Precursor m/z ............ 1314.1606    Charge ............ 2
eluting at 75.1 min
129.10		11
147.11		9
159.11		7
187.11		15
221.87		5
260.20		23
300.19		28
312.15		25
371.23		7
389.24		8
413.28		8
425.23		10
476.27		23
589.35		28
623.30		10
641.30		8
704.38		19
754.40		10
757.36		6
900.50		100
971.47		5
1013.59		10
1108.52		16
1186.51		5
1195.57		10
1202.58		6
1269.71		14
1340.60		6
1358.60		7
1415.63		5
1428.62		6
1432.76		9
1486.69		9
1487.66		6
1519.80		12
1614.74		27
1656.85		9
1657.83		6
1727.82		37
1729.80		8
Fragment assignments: 129.10 y1-H2O; 147.11 y1; 159.11 a2; 187.11 b2; 260.20 y2; 300.19 b3; 312.15 internal PVD; 371.23 y3-H2O; 389.24 y3; 413.28 b4; 425.23 internal IPVD; 476.27 y4; 589.35 y5; 704.38 y6; 900.50 y8; 971.47 b9; 1013.59 y9; 1108.52 b10; 1195.57 b11; 1269.71 y12; 1340.60 b12-H2O; 1358.60 b12; 1415.63 b13; 1432.76 y13; 1486.69 b14; 1519.80 y14; 1614.74 b15; 1656.85 y15; 1727.82 b16
Plausible peptides:
1. SVILEGDQEHSYGAQIPVDLSELK (0.99)
Calculated monoisotopic mass: 2626.3126 Da; Intensity explained: 87%; Backbone bonds with an ion: 17 of 23; From protein: DNA polymerase alpha subunit B (Pola2, P33611); Measured neutral mass: 2626.307 Da

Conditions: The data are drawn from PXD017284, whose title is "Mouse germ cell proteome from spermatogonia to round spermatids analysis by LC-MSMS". The sample was obtained from Mus musculus. Enzyme used for proteolysis: trypsin. MS instrument: Q Exactive HF | fragmentation: HCD.